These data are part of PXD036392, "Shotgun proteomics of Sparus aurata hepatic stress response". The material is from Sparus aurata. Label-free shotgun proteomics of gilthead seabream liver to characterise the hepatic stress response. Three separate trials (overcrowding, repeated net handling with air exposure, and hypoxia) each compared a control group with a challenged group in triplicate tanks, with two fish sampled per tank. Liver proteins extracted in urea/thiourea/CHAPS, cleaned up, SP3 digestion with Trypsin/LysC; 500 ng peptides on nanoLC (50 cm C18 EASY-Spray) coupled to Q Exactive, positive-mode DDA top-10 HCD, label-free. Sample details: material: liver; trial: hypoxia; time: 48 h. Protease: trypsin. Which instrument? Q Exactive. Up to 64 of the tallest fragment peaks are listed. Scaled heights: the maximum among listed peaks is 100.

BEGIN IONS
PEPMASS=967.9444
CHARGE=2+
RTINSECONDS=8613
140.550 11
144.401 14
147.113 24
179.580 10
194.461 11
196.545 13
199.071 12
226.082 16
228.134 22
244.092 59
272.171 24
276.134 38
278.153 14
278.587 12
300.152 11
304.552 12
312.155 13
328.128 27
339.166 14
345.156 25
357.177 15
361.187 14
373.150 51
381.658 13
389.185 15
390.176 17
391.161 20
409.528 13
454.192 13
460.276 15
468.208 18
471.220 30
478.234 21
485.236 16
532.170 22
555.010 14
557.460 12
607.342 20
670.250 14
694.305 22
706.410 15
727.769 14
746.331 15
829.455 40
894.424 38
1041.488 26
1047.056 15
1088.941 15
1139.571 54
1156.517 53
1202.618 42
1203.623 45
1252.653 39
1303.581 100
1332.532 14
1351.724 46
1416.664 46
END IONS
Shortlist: {"ENFQIFDFSLSEAEMK": "99%"}
Elemental formula: C87H127N19O29S; Theoretical neutral mass: 1933.8768 Da; Backbone bonds with an ion: 10 of 15; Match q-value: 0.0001; From protein: NADP-dependent oxidoreductase domain-containing protein (LOC115595426, A0A671VCX1); Organism: Sparus aurata; Order not shown by the fragments: E1-N2, D7-F8, S9-L10, S11-E12, A13-E14
Peak assignments: 147.113 y1 | 226.082 b2-H2O | 244.092 b2 | 278.153 y2 | 373.150 b3-H2O | 389.185 y3-H2O | 390.176 internal NFQ | 391.161 b3 | 478.234 y4 | 694.305 y6 | 894.424 y8 | 1156.517 y10 | 1303.581 y11 | 1416.664 y12
Probable second peptide in the scan: LNAGEVVIGDGGFVFALEK, charge 2, m/z 968.02; its peaks: 228.134 b2 | 460.276 y4 | 485.236 b5 | 607.342 y5 | 706.410 y6 | 1139.571 y11 | 1252.653 y12 | 1351.724 y13